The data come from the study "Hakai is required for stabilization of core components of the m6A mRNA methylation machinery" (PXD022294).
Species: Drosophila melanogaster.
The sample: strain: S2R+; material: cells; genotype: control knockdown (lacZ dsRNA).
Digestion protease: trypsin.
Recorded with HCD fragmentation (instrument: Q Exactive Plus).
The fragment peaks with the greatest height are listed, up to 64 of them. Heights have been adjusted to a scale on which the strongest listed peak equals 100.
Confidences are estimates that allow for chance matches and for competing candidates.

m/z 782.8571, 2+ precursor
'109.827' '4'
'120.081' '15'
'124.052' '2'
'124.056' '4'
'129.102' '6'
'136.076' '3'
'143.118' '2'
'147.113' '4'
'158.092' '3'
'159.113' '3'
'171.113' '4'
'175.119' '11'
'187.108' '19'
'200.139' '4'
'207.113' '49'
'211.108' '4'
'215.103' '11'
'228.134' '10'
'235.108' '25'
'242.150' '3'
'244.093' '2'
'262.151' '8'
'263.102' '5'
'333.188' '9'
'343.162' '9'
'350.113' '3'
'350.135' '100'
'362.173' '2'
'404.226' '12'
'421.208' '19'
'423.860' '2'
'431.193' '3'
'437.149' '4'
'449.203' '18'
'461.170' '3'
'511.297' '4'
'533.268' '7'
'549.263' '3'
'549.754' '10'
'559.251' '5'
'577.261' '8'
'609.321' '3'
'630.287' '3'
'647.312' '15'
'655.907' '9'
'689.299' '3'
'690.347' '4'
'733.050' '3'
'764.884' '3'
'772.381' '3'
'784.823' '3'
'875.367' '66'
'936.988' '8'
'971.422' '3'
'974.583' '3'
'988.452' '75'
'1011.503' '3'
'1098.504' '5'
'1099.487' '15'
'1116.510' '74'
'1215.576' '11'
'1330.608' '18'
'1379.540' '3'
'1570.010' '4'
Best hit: SFDVQIC[Nethylmaleimide]NEAASR 99%
Molecular formula: C65H101N19O24S; Error: +0.6 ppm; Matched intensity: 87%; Backbone bonds with an ion: 11 of 12; Organism: Drosophila melanogaster; Neutral mass: 1563.700 Da; Order not shown by the fragments: S1-F2
Ions assigned: imm F 120.08, y1-NH3 158.09, y1 175.12, internal-DV-CO 187.11, internal-VQ-CO 200.14, a2 207.11, internal-DV 215.10, internal-VQ 228.13, b2 235.11, internal-QI 242.15, internal-NE 244.09, y2 262.15, internal-FD 263.10, y3 333.19, internal-DVQ 343.16, b3 350.14, internal-FDV 362.17, y4 404.23, a4 421.21, b4-H2O 431.19, b4 449.20, y5 533.27, a5 549.26, y9-H2O++ 549.75, b5-H2O 559.25, b5 577.26, y6-NH3 630.29, y6 647.31, b6 690.35, y7 875.37, y8-NH3 971.42, y8 988.45, y9-H2O 1098.50, y9-NH3 1099.49, y9 1116.51, y10 1215.58, y11 1330.61